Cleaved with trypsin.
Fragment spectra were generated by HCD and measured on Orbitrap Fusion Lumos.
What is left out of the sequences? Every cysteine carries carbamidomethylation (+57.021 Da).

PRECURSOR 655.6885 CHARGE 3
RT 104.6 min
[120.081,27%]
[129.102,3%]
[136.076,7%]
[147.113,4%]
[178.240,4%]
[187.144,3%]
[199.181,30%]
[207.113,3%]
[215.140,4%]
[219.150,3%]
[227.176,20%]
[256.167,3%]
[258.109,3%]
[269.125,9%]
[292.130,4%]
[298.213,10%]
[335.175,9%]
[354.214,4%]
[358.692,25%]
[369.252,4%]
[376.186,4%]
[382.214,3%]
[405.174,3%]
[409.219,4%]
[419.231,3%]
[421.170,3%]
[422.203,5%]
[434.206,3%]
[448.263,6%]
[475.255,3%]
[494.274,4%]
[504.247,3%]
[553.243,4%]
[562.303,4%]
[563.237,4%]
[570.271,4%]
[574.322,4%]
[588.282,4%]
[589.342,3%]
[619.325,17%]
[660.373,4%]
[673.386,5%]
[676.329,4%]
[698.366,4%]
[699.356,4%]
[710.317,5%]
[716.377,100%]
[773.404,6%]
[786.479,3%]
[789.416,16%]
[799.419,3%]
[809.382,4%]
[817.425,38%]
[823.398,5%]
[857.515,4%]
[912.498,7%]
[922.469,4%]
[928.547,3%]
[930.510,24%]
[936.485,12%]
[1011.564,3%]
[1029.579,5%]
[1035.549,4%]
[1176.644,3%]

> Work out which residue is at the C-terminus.
Lysine (K)

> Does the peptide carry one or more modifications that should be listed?
None to report.

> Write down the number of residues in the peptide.
19 residues.

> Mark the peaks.
147.113 y1; 335.175 y3; 448.263 y4; 562.303 y5; 619.325 y6; 716.377 y7; 358.692 y7 2+; 817.425 y8; 409.219 y8 2+; 930.510 y9; 1029.579 y10; 1176.644 y11; 227.176 b2; 298.213 b3; 369.252 b4; 660.373 b7; 789.416 b8; 936.485 b9; 1035.549 b10; 129.102 y1-H2O; 699.356 y7-NH3; 799.419 y8-H2O; 912.498 y9-H2O; 1011.564 y10-H2O; 199.181 a2; 187.144 internal LT-CO; 215.140 internal LT; 256.167 internal LAA; 258.109 internal GAE; 269.125 internal PGN; 292.130 internal AYG; 405.174 internal GAEF; 419.231 internal LAAY; 421.170 internal YGAE; 570.271 internal PGNLGM; 120.081 Imm-F; 136.076 Imm-Y

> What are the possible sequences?
LLAAYGAEFVLTPGNLGMK (almost certain)
Probable second peptide in the scan: FSFAALVVVGDGK (2+), giving 376.186 y4; 475.255 y5; 574.322 y6; 673.386 y7; 786.479 y8; 857.515 y9; 928.547 y10